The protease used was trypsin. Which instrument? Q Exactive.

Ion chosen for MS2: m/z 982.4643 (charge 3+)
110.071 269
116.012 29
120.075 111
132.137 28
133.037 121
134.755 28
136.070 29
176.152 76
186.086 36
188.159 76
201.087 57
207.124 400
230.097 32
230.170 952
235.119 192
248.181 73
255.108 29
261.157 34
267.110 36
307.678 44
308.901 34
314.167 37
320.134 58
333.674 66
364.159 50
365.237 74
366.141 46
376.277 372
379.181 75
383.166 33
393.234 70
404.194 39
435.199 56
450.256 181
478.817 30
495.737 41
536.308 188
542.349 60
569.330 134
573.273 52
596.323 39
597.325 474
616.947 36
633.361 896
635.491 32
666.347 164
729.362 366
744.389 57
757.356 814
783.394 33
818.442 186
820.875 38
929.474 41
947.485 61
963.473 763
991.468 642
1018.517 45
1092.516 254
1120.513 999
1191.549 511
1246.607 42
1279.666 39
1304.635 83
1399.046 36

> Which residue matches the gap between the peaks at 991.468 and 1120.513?
The step is 129.045; glutamate (E) has residue mass 129.043 and matches it.

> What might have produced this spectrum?
[+229.1629]-YGFC[+57.0215]PHEALFTM[+15.9949]GGNAEGQPC[+57.0215]K[+229.1629], probability 99%

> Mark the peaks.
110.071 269 H immonium
116.012 29 none
120.075 111 none
132.137 28 none
133.037 121 none
134.755 28 none
136.070 29 none
176.152 76 none
186.086 36 int. NA
188.159 76 none
201.087 57 int. EA
207.124 400 int. PH-CO
230.097 32 none
230.170 952 whole tag
235.119 192 int. PH
248.181 73 none
255.108 29 none
261.157 34 none
267.110 36 int. HE
307.678 44 none
308.901 34 none
314.167 37 none
320.134 58 none
333.674 66 none
364.159 50 none
365.237 74 a1
366.141 46 none
376.277 372 y1
379.181 75 none
383.166 33 none
393.234 70 b1
404.194 39 none
435.199 56 int. PHEA
450.256 181 b2
478.817 30 none
495.737 41 none
536.308 188 y2
542.349 60 none
569.330 134 a3
573.273 52 none
596.323 39 none
597.325 474 b3
616.947 36 none
633.361 896 y3
635.491 32 none
666.347 164 none
729.362 366 a4
744.389 57 y4-NH3
757.356 814 b4
783.394 33 none
818.442 186 y5
820.875 38 none
929.474 41 y6-H2O
947.485 61 y6
963.473 763 a6
991.468 642 b6
1018.517 45 y7
1092.516 254 a7
1120.513 999 b7
1191.549 511 b8
1246.607 42 y10
1279.666 39 none
1304.635 83 b9
1399.046 36 none

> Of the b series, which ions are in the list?
b1, b2, b3, b4, b6, b7, b8 and b9.

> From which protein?
72 kDa type IV collagenase (MMP2, P08253), residues 271 to 292.

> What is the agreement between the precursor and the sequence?
Calculated m/z 982.4643 implies an error of 0.0 ppm.